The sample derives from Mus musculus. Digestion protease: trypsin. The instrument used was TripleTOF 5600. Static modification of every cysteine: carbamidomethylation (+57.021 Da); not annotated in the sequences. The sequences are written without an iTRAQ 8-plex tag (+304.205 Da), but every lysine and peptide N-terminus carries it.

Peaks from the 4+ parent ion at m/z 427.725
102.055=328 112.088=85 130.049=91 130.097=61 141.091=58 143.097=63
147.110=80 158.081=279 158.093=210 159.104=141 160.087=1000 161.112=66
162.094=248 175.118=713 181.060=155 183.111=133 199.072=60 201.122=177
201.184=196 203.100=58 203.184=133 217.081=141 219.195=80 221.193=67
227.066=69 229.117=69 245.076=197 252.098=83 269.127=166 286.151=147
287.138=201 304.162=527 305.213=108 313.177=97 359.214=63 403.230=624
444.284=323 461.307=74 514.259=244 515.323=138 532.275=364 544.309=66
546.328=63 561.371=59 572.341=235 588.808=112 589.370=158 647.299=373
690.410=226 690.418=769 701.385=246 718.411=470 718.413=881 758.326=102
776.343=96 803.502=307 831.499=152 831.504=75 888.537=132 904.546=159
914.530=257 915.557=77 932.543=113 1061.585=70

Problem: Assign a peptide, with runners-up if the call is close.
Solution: {"RAGELTEDEVER": 0.99}

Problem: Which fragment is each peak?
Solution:
immonium E 102.055
immonium R-NH3 112.088
y1-NH3 158.093
y1 175.118
int(EV-CO) 201.122
int(ED-CO) 217.081
int(ED-H2O) 227.066
int(EV) 229.117
int(ED) 245.076
y2-H2O 286.151
y2-NH3 287.138
y2 304.162
cleaved tag 305.213
y3 403.230
b1 461.307
y4-H2O 514.259
b2-NH3 515.323
y4 532.275
a3 561.371
b3-NH3 572.341
b8²⁺ 588.808
b3 589.370
y5 647.299
a4 690.418
b4-NH3 701.385
b4 718.413
y6-H2O 758.326
y6 776.343
a5 803.502
b5 831.499
a6 904.546
b6-H2O 914.530
b6 932.543
b7 1061.585

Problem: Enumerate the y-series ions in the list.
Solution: y1, y2, y3, y4, y5 and y6.

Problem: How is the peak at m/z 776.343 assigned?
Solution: m/z 776.343 is assigned as y6, that is, the last 6 residues (EDEVER), charge 1+.

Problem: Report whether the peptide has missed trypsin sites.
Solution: The peptide has 1, after R1.